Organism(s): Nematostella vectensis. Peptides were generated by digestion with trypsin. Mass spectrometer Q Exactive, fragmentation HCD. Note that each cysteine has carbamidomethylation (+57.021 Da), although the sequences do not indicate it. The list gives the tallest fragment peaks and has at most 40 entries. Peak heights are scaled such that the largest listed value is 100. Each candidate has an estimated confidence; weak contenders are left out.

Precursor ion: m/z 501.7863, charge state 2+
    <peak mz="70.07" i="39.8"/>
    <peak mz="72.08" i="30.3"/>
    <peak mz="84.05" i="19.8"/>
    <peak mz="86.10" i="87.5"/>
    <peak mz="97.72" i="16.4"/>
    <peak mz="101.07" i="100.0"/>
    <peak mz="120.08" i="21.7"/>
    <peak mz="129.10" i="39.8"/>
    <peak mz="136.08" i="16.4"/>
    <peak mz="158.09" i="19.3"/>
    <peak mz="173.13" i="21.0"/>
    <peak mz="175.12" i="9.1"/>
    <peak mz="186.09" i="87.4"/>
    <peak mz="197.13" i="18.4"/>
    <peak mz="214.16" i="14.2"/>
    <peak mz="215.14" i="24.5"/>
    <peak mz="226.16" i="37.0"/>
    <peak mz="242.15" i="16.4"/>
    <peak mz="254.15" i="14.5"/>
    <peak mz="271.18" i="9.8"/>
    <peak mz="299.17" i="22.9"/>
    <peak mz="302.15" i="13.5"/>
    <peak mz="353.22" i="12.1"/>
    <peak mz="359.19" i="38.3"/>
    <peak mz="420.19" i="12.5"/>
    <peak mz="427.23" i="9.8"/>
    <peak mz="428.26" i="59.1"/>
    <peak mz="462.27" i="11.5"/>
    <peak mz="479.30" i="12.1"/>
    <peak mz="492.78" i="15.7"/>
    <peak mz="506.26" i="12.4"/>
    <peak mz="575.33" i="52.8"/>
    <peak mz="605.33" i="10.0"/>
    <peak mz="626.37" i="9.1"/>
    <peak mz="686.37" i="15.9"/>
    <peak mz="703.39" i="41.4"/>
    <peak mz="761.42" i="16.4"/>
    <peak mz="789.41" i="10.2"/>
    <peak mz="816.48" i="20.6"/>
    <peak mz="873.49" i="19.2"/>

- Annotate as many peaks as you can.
  359.19	y3
506.26	y4
605.33	y5
761.42	y7
242.15	b2
299.17	b3
479.30	b5-H2O
626.37	b6-H2O
101.07	a1
214.16	a2
271.18	a3
492.78	parent-H2O²⁺
226.16	int. PK
70.07	imm(P)
72.08	imm(V)
84.05	imm(Q-NH3)
86.10	imm(L/I)
120.08	imm(F)

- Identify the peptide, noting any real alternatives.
  QIGVVFPKD
Confidence in the match: very strong, 99%

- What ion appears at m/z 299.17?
  At m/z 299.17: b3, corresponding to the first 3 residues (QIG), charge 1+.